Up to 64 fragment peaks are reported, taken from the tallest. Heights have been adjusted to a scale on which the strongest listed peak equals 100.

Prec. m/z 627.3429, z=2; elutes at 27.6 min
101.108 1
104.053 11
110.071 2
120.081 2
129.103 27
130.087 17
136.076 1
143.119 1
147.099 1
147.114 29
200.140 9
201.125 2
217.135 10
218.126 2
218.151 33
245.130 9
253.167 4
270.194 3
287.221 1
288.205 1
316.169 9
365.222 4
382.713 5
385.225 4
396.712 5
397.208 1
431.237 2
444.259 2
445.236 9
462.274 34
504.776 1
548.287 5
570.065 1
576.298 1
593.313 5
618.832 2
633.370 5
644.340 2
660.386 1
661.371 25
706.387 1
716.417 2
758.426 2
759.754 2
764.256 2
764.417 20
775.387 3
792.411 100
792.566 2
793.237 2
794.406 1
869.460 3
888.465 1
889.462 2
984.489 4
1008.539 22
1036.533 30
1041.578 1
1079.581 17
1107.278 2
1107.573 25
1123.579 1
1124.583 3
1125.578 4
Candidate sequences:
1) IRDYLMPFAK, 0.99
Mods: none; Formula: C59H92N14O14S; Precursor error: +5.9 ppm; Intensity explained: 91%; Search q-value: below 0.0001; Source protein: ATPase (C3Y92_05965, A0A4P6HI36)
Assignments: y1 at 147.11, y2 at 218.15, y3 at 365.22, y4 at 462.27, y5 at 593.31, y7 at 869.46, y8 at 984.49, b2 at 270.19, b3 at 385.23, b4 at 548.29, b5 at 661.37, b6 at 792.41, b6++ at 396.71, b7 at 889.46, b7++ at 445.24, b8 at 1036.53, b9 at 1107.57, y1-H2O at 129.10, y1-NH3 at 130.09, y2-H2O at 200.14, y2-NH3 at 201.13, y4-H2O at 444.26, y9-NH3 at 1123.58, b2-NH3 at 253.17, b5-NH3 at 644.34, b6-NH3 at 775.39, a6 at 764.42, a8 at 1008.54, a9 at 1079.58, precursor-NH3++ at 618.83, PF-CO internal at 217.14, PF internal at 245.13, PFA internal at 316.17, immonium K at 101.11, immonium M at 104.05, immonium F at 120.08, immonium Y at 136.08

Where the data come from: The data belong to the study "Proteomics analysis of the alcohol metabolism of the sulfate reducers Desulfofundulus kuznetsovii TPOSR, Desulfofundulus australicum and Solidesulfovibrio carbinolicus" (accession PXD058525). Sample details: material: cells; genotype: wild type; treatment: electron donor: ethanol; dose: 20 mM; medium: sulfate basal medium with cobalt and vitamin B12; time: mid-exponential phase. The digest was prepared with trypsin. Instrument and fragmentation method: Orbitrap Exploris 480, HCD.